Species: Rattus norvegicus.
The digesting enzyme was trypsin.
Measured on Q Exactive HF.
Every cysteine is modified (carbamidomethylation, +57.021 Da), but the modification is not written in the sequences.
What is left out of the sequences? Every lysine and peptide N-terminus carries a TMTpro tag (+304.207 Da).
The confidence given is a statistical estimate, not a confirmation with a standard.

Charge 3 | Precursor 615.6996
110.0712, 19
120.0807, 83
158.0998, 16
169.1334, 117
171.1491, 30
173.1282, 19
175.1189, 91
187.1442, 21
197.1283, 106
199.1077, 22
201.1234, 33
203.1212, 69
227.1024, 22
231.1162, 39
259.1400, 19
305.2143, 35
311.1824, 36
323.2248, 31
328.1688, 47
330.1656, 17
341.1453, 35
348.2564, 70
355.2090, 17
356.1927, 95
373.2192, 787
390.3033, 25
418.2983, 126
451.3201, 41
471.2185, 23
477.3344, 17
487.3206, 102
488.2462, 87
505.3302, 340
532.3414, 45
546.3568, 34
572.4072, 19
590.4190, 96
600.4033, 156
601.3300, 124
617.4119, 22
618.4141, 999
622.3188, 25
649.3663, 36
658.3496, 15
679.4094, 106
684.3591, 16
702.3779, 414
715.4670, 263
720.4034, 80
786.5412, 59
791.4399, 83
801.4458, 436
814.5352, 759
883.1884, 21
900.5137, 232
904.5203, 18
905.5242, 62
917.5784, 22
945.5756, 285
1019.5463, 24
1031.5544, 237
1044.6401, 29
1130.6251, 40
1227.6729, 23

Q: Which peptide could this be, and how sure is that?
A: LSIPVMVVTLDPTR (0.99)

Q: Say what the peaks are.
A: 169.13 PV-CO internal, 173.13 SI-CO internal, 175.12 y1, 197.13 PV internal, 199.11 PT internal, 201.12 SI internal, 203.12 VM-CO internal, 231.12 VM internal, 259.14 y2-NH3, 305.21 whole tag, 328.17 PVM internal, 330.17 TLD internal, 355.21 y3-H2O, 356.19 y3-NH3, 373.22 y3, 390.30 a1, 418.30 b1, 471.22 y4-NH3, 477.33 a2, 487.32 b2-H2O, 488.25 y4, 505.33 b2, 590.42 a3, 600.40 b3-H2O, 601.33 y5, 618.41 b3, 702.38 y6, 715.47 b4, 786.54 a5, 801.45 y7, 814.54 b5, 900.51 y8, 917.58 a6, 945.58 b6, 1031.55 y9, 1044.64 b7, 1130.63 y10, 1227.67 y11